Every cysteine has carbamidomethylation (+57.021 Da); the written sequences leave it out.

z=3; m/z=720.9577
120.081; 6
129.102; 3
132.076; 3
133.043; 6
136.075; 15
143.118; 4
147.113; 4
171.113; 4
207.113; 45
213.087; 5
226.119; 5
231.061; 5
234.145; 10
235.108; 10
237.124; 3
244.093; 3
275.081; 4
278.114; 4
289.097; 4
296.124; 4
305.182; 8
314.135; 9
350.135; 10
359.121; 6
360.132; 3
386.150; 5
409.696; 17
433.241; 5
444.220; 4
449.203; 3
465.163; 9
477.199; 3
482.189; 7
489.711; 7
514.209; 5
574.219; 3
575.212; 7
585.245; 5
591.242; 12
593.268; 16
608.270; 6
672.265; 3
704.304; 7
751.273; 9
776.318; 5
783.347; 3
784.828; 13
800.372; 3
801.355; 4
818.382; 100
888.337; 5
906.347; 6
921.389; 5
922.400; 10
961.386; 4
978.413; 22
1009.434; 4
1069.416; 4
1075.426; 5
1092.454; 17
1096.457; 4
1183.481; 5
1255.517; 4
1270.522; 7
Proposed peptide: SFDDQPDTYNCPQCQASK (confidence 99%)
Calculated mass: 2159.8524 Da; Cleavages seen: 13 of 17; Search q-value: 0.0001; Observed mass: 2159.851 Da; Order taken from the database: S1-F2, P6-T8, P12-Q13
Labelled peaks: 818.38 [y7] | 207.11 [a2] | 978.41 [y8] | 409.70 [y7^2] | 1092.45 [y9] | 593.27 [y5] | 136.08 [imm Y] | 784.83 [y13^2] | 591.24 [PDTYN internal] | 235.11 [b2] | 350.14 [b3] | 234.15 [y2] | 314.14 [PDT internal] | 751.27 [PDTYNC internal] | 465.16 [b4] | 305.18 [y3] | 575.21 [b5-18] | 489.71 [y8^2] | 704.30 [y6-17] | 133.04 [imm C(cam)] | 359.12 [DDQ internal] | 120.08 [imm F] | 906.35 [b8] | 213.09 [PD internal] | 231.06 [DD internal] | 433.24 [y4] | 226.12 [QP internal] | 585.25 [PQCQA internal] | 1075.43 [y9-17] | 514.21 [PQCQ internal] | 888.34 [b8-18] | 776.32 [y13-17^2] | 386.15 [CPQ internal] | 1255.52 [y10] | 801.36 [y7-17] | 275.08 [NC internal] | 278.11 [YN internal] | 961.39 [y8-17] | 147.11 [y1] | 296.12 [PDT-18 internal] | 289.10 [QC internal] | 1069.42 [b9] | 244.09 [DQ internal] | 129.10 [y1-18] | 672.27 [b6-18] | 360.13 [CQA internal] | 800.37 [y7-18] | 477.20 [PDTY internal]

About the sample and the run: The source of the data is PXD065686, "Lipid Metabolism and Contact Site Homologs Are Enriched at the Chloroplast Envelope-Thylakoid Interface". Source organism: Lathyrus oleraceus. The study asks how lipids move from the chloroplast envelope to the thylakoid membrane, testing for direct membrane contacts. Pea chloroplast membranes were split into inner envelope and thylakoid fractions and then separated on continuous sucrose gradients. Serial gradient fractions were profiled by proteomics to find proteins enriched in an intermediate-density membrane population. Peptides were generated by digestion with trypsin. Measured on Orbitrap Eclipse.